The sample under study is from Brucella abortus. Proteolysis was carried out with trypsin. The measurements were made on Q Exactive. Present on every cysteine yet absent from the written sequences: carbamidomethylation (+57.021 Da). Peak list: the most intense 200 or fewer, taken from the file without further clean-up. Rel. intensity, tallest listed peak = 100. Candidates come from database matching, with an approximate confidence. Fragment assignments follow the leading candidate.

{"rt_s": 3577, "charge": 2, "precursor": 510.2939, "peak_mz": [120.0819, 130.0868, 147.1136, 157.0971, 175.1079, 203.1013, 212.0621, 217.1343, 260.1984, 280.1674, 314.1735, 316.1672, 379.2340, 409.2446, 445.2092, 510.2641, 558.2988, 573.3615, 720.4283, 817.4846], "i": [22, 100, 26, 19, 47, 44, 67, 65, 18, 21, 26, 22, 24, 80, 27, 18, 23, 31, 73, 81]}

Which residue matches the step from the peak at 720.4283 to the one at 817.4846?
The difference is 97.0563, which corresponds to proline (P), residue mass 97.0528.

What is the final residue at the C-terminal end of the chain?
The residue is lysine (K).

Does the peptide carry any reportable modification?
No.

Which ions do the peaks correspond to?
m/z 147.1136: y1 +K
m/z 260.1984: y2 +L
m/z 573.3615: y5 +AEL
m/z 720.4283: y6 +F
m/z 817.4846: y7 +P
m/z 409.2446: y7++
m/z 203.1013: b2 +TT
m/z 130.0868: y1-NH3
m/z 175.1079: a2
m/z 314.1735: AEL internal
m/z 316.1672: PFA internal
m/z 445.2092: PFAE internal
m/z 120.0819: immonium F

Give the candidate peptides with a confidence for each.
#1 TTPFAELLK (99%)

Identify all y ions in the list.
y1, y2, y5, y6 and y7.

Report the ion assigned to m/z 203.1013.
m/z 203.1013, ion b2, the first 2 residues (TT), charge 1+.

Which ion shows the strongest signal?
m/z 130.0868: y1-NH3, the last residue (K), charge 1+ after loss of ammonia.